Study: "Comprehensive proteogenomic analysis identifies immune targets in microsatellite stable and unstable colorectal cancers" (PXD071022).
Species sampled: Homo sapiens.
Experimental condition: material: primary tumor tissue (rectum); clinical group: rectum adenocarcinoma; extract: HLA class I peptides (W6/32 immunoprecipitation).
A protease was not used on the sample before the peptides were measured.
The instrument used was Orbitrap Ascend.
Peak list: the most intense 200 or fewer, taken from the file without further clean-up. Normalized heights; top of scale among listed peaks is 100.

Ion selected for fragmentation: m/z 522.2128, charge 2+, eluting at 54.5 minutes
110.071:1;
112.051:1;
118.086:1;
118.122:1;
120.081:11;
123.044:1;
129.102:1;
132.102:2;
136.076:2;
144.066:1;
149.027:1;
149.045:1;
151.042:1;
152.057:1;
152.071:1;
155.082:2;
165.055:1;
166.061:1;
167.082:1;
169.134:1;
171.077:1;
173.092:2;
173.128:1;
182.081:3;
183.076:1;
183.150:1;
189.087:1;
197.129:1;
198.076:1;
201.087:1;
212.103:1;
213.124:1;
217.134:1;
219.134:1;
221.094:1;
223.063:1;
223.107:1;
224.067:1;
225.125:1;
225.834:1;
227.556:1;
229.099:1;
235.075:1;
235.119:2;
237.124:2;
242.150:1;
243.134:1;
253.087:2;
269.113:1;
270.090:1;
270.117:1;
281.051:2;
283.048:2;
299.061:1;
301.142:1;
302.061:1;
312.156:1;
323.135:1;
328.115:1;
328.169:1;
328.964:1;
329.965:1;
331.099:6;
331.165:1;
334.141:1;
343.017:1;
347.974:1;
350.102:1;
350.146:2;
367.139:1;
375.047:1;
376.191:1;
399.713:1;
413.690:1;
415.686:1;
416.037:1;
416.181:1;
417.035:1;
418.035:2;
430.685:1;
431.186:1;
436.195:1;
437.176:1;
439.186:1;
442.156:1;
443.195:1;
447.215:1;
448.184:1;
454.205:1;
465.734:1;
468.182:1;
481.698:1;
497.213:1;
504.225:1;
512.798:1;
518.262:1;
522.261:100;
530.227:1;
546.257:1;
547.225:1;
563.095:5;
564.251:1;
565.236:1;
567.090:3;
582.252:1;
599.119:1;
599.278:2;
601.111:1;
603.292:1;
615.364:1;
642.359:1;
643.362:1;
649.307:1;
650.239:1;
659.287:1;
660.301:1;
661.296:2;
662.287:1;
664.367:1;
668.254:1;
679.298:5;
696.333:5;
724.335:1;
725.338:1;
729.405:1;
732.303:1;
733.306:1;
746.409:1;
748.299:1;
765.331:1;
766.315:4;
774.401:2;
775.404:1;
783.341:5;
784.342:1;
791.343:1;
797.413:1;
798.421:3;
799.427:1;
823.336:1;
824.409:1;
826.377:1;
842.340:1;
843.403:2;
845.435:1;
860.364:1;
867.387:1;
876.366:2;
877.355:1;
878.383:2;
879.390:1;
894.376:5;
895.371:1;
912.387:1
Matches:
- MPVDSFNSM(ox) | confident, 99%
Formula: C43H66N10O16S2
Precursor mass error: +1.0 ppm
Explained intensity: 11%
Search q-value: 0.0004
Protein: Nuclear factor erythroid 2-related factor 3 (NFE2L3, Q9Y4A8)
Location: 557-565
Matched peaks:
253.087,y2
912.387,y8
229.099,b2
328.169,b3
443.195,b4
530.227,b5
791.343,b7
878.383,b8
189.087,y2-CH4SO
235.075,y2-H2O
350.102,y3-NH3
894.376,y8-H2O
659.287,b6-H2O
860.364,b8-H2O
120.081,Imm-F
879.390,b8 isotope